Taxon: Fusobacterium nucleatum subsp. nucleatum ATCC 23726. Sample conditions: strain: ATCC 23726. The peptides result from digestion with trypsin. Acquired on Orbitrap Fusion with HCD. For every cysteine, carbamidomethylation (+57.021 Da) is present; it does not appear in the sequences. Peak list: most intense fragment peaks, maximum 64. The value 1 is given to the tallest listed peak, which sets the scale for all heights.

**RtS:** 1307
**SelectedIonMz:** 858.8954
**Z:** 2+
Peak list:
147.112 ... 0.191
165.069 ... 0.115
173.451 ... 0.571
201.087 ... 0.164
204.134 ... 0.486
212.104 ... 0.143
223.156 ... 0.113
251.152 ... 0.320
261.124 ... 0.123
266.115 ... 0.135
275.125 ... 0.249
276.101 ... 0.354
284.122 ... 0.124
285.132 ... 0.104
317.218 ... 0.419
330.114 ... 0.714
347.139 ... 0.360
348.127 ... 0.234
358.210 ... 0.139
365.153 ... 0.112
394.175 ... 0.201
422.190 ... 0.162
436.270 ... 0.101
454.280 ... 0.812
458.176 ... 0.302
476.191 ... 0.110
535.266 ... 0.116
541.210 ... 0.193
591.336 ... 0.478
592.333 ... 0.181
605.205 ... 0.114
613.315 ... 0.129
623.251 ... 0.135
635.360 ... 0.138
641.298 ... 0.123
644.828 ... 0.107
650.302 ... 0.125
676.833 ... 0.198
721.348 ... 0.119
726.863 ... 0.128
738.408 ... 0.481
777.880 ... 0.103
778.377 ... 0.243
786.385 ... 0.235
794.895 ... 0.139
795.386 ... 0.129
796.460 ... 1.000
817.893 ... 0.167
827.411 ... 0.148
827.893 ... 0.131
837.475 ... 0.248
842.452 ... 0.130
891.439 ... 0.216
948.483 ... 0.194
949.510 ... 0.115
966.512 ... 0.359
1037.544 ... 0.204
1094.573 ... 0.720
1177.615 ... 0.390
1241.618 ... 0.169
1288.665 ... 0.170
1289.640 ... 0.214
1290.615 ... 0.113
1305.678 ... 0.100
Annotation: 147.112 y1 +K, 204.134 y2 +G, 317.218 y3 +L, 454.280 y4 +H, 591.336 y5 +H, 738.408 y6 +F, 837.475 y7 +V, 966.512 y8 +E, 1037.544 y9 +A, 1094.573 y10 +G, 1241.618 y11 +M[Oxidation], 201.087 b2 +EA, 348.127 b3 +M[Oxidation], 436.270 y4-H2O, 1177.615 y11-CH4SO, 1305.678 y12-CH4SO, 676.833 y12-NH3^2+, 284.122 b3-CH4SO, 330.114 b3-H2O, 458.176 b4-H2O, 605.205 b5-H2O, 623.251 b11-H2O^2+, 223.156 HL-CO internal, 251.152 HL internal, 275.125 HH internal, 276.101 M[Oxidation]Q internal, 285.132 FH internal, 347.139 AM[Oxidation]Q internal
Possible identities:
* EAM[Oxidation]QM[Oxidation]GAEVFHHLGK | 99%
PTMs: oxidation on M3 and oxidation on M5; Error: +0.2 ppm; Share of listed intensity explained: 57%; Bond coverage: 13 of 14; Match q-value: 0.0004; Source protein: Enolase (eno, Q8RI55); Position in protein: 177-191; Species: Fusobacterium nucleatum; Precursor neutral mass: 1715.776 Da; Order not shown by the fragments: E1-A2